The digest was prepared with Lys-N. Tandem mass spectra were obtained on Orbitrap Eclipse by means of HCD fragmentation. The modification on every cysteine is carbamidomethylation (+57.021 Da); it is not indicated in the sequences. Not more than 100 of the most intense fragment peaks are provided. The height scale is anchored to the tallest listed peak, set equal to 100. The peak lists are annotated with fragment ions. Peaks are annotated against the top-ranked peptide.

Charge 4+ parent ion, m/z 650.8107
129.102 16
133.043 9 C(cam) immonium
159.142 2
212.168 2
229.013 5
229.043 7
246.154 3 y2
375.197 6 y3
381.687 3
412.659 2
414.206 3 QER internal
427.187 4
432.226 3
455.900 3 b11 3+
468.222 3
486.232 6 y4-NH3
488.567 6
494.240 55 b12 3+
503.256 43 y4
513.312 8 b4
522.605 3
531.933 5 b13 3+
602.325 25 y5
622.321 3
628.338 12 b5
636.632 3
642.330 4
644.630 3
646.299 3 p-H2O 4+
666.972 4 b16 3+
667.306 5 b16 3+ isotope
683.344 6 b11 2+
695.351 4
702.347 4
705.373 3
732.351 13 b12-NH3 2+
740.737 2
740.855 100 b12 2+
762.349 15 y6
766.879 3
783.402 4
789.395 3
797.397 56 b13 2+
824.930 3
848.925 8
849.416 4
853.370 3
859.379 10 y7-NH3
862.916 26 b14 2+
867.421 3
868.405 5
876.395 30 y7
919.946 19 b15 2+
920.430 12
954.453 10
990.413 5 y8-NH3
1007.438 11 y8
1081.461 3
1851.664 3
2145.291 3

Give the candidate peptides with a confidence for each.
KRIDDGHRLCNDLMNCVQERA
Est. probability: 0.99

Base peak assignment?
Peak at m/z 740.855, assigned b12 2+: the first 12 residues (KRIDDGHRLCND), charge 2+.

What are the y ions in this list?
y2, y3, y4, y5, y6, y7 and y8.

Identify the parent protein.
Protein kinase C and casein kinase substrate in neurons protein 1 (PACSIN1, Q9BY11), residues 30 to 50.